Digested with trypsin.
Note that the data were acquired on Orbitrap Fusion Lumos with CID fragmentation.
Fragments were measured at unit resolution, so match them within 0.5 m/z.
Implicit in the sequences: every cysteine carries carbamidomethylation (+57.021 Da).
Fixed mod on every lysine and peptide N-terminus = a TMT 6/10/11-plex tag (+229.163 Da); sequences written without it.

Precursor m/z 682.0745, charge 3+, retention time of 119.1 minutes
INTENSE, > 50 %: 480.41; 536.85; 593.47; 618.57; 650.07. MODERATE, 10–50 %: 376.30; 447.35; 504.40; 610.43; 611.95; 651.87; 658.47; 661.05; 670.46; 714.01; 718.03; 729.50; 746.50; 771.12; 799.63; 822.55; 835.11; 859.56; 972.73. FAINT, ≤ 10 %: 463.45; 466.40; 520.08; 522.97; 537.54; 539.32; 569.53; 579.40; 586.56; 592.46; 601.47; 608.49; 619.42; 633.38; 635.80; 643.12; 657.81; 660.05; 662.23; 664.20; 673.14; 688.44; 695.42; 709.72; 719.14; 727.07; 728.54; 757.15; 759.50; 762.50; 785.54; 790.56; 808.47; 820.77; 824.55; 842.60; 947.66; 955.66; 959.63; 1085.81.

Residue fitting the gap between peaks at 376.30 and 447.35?
A residue mass of 71.04, that of alanine (A), matches the observed gap of 71.05.

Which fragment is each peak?
y1	376.30
y2	447.35
y3	504.40
y4	618.57
y5	746.50
y6	859.56
y7	972.73
y8	1085.81
y9^2+	611.95
y11^2+	718.03
b4	610.43
b6	822.55
b7	959.63
b7^2+	480.41
b8^2+	536.85
b9^2+	593.47
b10^2+	650.07
b11^2+	714.01
b12^2+	771.12
b13^2+	799.63
b14^2+	835.11
y5-H2O	728.54
y5-NH3	729.50
y6-NH3	842.60
y7-NH3	955.66
b4-H2O	592.46
a5	695.42
y4 isotope	619.42

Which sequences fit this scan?
GHADIVHLLLQNGAK
Assignment confidence: 0.99

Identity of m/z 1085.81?
For m/z 1085.81, the assignment is y8: the last 8 residues (LLLQNGAK), charge 1+.